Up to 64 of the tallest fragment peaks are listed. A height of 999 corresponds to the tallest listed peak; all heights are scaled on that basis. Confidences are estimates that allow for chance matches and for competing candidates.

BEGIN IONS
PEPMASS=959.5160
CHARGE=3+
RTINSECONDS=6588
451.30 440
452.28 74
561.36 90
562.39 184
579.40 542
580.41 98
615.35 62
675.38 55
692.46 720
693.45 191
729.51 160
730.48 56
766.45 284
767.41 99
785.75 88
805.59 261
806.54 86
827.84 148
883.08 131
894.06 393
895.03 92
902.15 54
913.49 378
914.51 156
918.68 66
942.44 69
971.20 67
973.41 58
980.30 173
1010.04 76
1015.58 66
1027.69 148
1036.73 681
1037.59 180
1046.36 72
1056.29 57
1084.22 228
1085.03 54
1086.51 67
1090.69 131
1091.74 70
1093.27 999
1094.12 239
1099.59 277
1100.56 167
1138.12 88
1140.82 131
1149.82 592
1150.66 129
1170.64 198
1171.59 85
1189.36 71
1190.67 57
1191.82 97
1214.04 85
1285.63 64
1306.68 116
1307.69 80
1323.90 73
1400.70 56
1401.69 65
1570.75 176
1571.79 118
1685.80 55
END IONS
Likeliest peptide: [TMTpro]-GGFSIFWADDGLDTGDLLLQK[TMTpro] - 0.99
Mods: a TMTpro tag on the N-terminus and a TMTpro tag on K21; Precursor mass error: +0.3 ppm; Protein: Cytosolic 10-formyltetrahydrofolate dehydrogenase (ALDH1L1, O75891); Protein positions: 130-150; Protein's organism: Homo sapiens; Measured neutral mass: 2875.526 Da
Ions assigned: 451.30 [y1], 452.28 [y1 M+1], 561.36 [y2-H2O], 562.39 [y2-NH3], 579.40 [y2], 580.41 [y2 M+1], 675.38 [y3-NH3], 692.46 [y3], 693.45 [y3 M+1], 729.51 [b11²⁺], 766.45 [b5], 767.41 [b5 M+1], 785.75 [b12²⁺], 805.59 [y4], 806.54 [y4 M+1], 894.06 [b14²⁺], 913.49 [b6], 914.51 [b6 M+1], 918.68 [y5], 971.20 [b16-H2O²⁺], 973.41 [y15-H2O²⁺], 980.30 [b16²⁺], 1015.58 [y6-H2O], 1027.69 [b17-H2O²⁺], 1036.73 [b17²⁺], 1056.29 [y16²⁺], 1084.22 [b18-H2O²⁺], 1090.69 [y7], 1091.74 [y7 M+1], 1093.27 [b18²⁺], 1099.59 [b7], 1100.56 [b7 M+1], 1140.82 [b19-H2O²⁺], 1149.82 [b19²⁺], 1170.64 [b8], 1171.59 [b8 M+1], 1191.82 [y8], 1214.04 [b20²⁺], 1285.63 [b9], 1306.68 [y9], 1307.69 [y9 M+1], 1400.70 [b10], 1570.75 [b12], 1571.79 [b12 M+1], 1685.80 [b13]

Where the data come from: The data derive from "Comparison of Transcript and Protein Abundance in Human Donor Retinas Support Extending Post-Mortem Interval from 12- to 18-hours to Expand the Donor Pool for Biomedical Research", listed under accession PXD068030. The sample was taken from Homo sapiens. Experimental condition: material: retina (macular punch inferior to fovea); mixed in multiplex: post-mortem interval 12 h and 18 h, 7 donors; fraction: high pH fraction 31% acetonitrile. The proteins had been digested by trypsin. Instrument used: Orbitrap Eclipse. Fragmentation used: CID. Expect fragment mass errors of up to 0.5 m/z.